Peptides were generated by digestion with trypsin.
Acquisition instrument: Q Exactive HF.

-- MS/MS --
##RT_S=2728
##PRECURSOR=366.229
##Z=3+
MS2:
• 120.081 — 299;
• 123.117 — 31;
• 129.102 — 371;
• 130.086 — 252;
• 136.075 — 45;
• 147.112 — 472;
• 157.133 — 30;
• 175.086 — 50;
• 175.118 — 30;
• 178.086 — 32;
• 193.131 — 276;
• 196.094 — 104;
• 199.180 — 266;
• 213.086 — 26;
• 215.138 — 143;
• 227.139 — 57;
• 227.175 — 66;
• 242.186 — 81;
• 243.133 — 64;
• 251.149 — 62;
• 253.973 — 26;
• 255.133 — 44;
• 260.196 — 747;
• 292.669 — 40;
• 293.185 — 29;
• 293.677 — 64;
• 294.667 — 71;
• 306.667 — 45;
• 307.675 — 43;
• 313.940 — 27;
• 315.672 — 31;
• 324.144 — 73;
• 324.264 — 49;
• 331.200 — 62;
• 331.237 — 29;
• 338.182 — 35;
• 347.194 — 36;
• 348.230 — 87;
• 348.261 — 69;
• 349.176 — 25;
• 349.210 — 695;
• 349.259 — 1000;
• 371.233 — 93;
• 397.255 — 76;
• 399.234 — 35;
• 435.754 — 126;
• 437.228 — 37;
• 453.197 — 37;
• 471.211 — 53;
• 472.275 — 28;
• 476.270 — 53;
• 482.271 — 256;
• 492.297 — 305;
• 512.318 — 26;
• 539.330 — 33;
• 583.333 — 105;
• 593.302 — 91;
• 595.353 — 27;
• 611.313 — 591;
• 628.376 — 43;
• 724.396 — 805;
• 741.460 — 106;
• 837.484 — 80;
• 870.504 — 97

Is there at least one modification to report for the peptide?
No, none.

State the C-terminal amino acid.
Lysine, K.

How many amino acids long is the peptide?
Its length is 9 residues.

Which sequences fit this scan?
* ILEIRPDIK (99%)

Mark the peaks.
260.196 is y2+; 147.112 is y1+; 129.102 is y1-H2O+; 492.297 is y8++; 199.180 is a2+; 482.271 is int IRPD; 130.086 is y1-NH3+; 435.754 is y7++; 741.460 is y6+; 870.504 is y7+; 371.233 is y6++; 242.186 is y2-H2O+; 837.484 is b7+; 227.175 is b2+; 628.376 is y5+; 399.234 is int EIR; 472.275 is y4+; 512.318 is int LEIR

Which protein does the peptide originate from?
Long-chain fatty acid-CoA ligase (FAA4, A0A1D8PU56), residues 226 to 234.

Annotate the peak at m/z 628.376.
Ion: y5+. m/z: 628.376. Corresponds to the last 5 residues (RPDIK), charge 1+.

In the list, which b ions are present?
b2 and b7.